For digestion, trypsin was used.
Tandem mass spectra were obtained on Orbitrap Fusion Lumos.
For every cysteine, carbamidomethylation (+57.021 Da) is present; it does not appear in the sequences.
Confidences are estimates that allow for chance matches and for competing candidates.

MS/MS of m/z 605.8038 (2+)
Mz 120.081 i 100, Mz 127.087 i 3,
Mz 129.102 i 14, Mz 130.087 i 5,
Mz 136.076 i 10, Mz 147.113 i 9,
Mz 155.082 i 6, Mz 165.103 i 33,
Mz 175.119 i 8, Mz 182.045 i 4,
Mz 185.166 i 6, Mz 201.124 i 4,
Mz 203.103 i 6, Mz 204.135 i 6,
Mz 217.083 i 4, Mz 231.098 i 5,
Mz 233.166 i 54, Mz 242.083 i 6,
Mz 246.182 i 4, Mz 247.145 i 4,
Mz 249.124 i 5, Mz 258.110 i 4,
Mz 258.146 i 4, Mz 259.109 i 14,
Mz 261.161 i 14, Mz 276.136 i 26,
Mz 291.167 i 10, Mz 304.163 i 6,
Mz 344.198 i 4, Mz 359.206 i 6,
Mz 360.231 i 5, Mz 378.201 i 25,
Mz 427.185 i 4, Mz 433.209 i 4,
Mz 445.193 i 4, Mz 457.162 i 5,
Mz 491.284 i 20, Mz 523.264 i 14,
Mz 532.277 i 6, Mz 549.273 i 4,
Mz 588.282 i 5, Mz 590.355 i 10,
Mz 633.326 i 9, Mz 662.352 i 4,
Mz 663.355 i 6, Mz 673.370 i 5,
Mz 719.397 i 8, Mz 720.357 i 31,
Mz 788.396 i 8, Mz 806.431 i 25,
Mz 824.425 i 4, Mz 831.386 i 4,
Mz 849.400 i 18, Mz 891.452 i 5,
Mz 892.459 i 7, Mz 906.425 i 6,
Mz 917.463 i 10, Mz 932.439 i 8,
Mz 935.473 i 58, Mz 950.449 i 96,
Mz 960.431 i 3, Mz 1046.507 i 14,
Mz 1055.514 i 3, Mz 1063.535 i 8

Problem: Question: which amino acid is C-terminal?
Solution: That is arginine (R).

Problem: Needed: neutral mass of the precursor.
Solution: Neutral mass = 2 × (m/z − 1.00728) = 1209.593 Da.

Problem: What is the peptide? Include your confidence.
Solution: FITESTVEER, secure

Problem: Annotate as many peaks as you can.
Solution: 120.081 Imm-F | 175.119 y(1) | 201.124 internal TV | 203.103 internal TE-CO | 217.083 internal ES | 231.098 internal TE | 233.166 a(2) | 261.161 b(2) | 304.163 y(2) | 344.198 b(3)-H2O | 433.209 y(3) | 523.264 y(9)-H2O(2+) | 532.277 y(4) | 633.326 y(5) | 720.357 y(6) | 831.386 y(7)-H2O | 849.400 y(7) | 932.439 y(8)-H2O | 950.449 y(8) | 1046.507 y(9)-NH3 | 1063.535 y(9)

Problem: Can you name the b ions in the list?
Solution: b2.

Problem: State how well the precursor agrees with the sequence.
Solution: Using the theoretical m/z of 605.8011, one obtains an error of +4.4 ppm.